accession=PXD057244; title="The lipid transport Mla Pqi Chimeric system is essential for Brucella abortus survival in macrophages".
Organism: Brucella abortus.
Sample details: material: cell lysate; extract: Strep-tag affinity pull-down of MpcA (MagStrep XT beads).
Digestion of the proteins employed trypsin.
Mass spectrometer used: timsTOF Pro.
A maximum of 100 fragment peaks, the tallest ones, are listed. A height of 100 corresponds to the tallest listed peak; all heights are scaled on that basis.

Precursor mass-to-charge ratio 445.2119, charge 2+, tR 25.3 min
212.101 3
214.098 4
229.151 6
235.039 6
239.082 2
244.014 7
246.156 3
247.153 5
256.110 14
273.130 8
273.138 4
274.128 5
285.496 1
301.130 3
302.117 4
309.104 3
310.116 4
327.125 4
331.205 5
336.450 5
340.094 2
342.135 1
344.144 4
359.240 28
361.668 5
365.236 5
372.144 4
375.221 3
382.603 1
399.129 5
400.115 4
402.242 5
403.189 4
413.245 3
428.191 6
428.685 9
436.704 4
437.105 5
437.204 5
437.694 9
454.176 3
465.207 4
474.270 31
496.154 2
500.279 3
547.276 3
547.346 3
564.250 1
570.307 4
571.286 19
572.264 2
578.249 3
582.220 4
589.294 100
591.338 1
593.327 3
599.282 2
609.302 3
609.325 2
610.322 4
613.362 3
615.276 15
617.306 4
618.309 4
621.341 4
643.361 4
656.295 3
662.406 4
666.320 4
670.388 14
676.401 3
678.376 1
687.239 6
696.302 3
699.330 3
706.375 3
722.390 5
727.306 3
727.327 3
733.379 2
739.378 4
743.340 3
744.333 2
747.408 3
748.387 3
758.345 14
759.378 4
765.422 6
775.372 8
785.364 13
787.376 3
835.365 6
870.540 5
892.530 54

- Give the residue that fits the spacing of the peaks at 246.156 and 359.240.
  Subtraction gives 113.084, which matches the residue mass of leucine or isoleucine (L/I) (113.084).

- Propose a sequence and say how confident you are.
  NWDDLAR (confidence 99%)

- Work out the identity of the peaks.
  {"y(2)": 246.156, "y(3)": 359.240, "y(4)": 474.270, "y(5)": 589.294, "y(6)": 775.372, "b(2)": 301.130, "y(5)-H2O": 571.286, "y(5)-NH3": 572.264, "y(6)-NH3": 758.345, "b(3)-NH3": 399.129, "a(2)": 273.138, "int DDL": 344.144}

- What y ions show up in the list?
  y2, y3, y4, y5 and y6.

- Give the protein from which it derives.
  Hypothetical sulfate ABC transporter, sulfate-binding protein (BruAb1_1330, Q57CH1), residues 134 to 140.

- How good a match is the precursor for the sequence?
  The calculated m/z equals 445.2118; accordingly, the error equals +0.3 ppm.